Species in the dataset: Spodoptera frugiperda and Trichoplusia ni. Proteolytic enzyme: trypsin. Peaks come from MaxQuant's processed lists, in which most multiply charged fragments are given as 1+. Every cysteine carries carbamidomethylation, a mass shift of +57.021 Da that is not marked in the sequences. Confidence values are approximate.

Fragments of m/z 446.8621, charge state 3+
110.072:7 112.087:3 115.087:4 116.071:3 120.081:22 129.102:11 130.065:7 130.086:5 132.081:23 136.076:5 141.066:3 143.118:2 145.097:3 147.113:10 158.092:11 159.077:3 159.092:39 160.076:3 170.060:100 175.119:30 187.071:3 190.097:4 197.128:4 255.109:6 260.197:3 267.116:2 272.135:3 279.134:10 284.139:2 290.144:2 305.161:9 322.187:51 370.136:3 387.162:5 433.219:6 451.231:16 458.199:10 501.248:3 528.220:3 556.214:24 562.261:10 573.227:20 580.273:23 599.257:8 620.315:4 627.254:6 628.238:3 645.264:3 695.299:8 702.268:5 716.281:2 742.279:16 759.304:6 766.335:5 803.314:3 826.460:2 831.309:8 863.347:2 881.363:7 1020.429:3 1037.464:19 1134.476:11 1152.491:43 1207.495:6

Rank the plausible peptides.
WDRDADEEFR (99%)

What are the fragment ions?
immonium R-NH3 112.09
immonium F 120.08
y1-NH3 158.09
DA-CO internal 159.08
immonium W 159.09
y1 175.12
DA internal 187.07
DR internal 272.14
y2-NH3 305.16
y2 322.19
DRD internal 387.16
y3-H2O 433.22
y3 451.23
DRDA internal 458.20
b4-NH3 556.21
y4-H2O 562.26
y4 580.27
b5-NH3 627.25
y5 695.30
b6-NH3 742.28
b6 759.30
y6 766.34
y7-H2O 863.35
y7 881.36
y8-NH3 1020.43
y8 1037.46
y9-H2O 1134.48
y9 1152.49